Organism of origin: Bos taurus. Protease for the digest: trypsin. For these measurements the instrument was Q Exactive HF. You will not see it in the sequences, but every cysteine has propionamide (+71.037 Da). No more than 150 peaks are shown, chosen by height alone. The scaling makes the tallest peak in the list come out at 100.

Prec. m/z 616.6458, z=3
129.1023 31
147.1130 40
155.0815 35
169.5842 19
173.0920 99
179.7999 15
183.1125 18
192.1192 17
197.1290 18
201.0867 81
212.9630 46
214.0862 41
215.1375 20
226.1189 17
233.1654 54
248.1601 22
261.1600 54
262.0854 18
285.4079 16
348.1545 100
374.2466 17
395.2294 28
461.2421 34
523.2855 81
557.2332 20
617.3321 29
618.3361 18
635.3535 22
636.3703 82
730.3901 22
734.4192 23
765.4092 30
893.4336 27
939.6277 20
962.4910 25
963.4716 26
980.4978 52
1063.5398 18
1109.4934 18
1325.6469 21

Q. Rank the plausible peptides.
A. AEFLIFM[+15.9949]NTELGAFTK (0.99)

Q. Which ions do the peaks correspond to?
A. [(129.1023, "y1-H2O"), (147.1130, "y1"), (173.0920, "a2"), (201.0867, "b2"), (233.1654, "internal-FL-CO"), (248.1601, "y2"), (261.1600, "internal-FL"), (262.0854, "internal-M[+15.9949]N"), (348.1545, "b3"), (395.2294, "y3"), (461.2421, "b4"), (523.2855, "y5"), (636.3703, "y6"), (765.4092, "y7"), (962.4910, "y9-H2O"), (963.4716, "y9-NH3"), (980.4978, "y9"), (1063.5398, "y10-CH4SO"), (1325.6469, "b11")]

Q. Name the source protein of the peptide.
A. Protein S100 (S100A11, A0ABI0NLF3), residues 76 to 91.